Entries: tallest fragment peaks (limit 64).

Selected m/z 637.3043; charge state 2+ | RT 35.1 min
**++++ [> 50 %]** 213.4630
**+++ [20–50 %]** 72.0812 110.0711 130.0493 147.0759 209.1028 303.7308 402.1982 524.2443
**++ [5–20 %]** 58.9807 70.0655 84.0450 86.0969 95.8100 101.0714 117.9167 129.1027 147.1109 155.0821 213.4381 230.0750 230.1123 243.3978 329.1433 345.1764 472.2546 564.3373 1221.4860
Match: NDVQTQSVGPTQ [good]
Modifications: none
Chemical formula: C51H84N16O22
Calculated monoisotopic mass: 1272.5946 Da
Backbone bonds with an ion: 5 of 11
Measured neutral mass: 1272.594 Da
Order not fixed by the main ion series: N1-D2, Q4-V8, P10-T11
Identified fragments:
70.0655 P immonium
72.0812 V immonium
84.0450 Q-NH3 immonium
101.0714 Q immonium
130.0493 y1-NH3
147.0759 y1
230.0750 b2
230.1123 y2-H2O
329.1433 b3
345.1764 y3
402.1982 y4

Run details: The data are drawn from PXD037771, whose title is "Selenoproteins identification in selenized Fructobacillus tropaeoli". Organism(s): Fructobacillus tropaeoli. Sample details: strain: CRL 2034; material: cell-free extract; medium: MRSf; time: 24 h growth; extract: size-exclusion chromatography selenium peak fraction, trypsin digest. The proteins underwent trypsin digestion. Run on Q Exactive HF, fragmented with HCD.